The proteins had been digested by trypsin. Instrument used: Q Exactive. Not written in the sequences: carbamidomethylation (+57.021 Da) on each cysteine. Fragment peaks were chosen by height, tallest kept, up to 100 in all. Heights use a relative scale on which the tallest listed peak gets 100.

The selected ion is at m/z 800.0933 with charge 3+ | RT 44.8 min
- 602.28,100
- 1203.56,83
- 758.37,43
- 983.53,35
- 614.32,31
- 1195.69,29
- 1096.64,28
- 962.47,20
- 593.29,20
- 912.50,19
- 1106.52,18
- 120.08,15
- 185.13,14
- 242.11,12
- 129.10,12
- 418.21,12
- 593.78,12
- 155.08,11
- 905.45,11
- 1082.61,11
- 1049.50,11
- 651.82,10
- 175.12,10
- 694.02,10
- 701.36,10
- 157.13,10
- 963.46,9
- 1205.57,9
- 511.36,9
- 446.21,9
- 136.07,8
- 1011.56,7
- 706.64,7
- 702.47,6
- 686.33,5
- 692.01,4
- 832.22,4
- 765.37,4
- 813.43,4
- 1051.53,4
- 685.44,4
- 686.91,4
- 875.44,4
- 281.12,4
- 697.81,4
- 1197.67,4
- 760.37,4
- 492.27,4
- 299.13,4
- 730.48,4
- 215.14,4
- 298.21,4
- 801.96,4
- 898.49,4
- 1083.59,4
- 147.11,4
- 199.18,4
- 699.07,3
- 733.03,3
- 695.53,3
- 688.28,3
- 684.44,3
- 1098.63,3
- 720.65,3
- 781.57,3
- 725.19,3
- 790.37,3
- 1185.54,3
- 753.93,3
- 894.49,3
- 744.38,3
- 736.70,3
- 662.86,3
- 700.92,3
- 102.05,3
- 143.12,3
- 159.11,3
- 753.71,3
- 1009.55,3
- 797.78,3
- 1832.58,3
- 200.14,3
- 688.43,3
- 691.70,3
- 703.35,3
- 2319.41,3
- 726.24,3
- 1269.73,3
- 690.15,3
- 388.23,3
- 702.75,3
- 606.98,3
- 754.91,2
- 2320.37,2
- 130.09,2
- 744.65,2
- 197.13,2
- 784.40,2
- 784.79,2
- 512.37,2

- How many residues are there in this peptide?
  23 residues in total.

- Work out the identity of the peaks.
  102.05 immonium E, 120.08 immonium F, 155.08 internal PG, 157.13 a2, 175.12 y1, 185.13 b2, 197.13 internal VP, 242.11 internal PGS, 298.21 b3, 299.13 internal PGSG, 388.23 y3, 492.27 b9^2, 593.29 y12-H2O^2, 593.78 y12-NH3^2, 602.28 y12^2, 614.32 y5, 651.82 y13^2, 701.36 y6, 758.37 y7, 813.43 b7, 894.49 b8-H2O, 905.45 y8, 912.50 b8, 962.47 y9, 983.53 b9, 1049.50 y10, 1096.64 b10, 1106.52 y11, 1195.69 b11, 1203.56 y12

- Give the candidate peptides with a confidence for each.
  - ALLEEEKVAIVPGSGFGSPENVR - near certain, 99%

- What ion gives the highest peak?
  m/z 602.28, ion y12^2, the last 12 residues (PGSGFGSPENVR), charge 2+.

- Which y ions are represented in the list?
  y1, y3, y5, y6, y7, y8, y9, y10, y11, y12 and y13.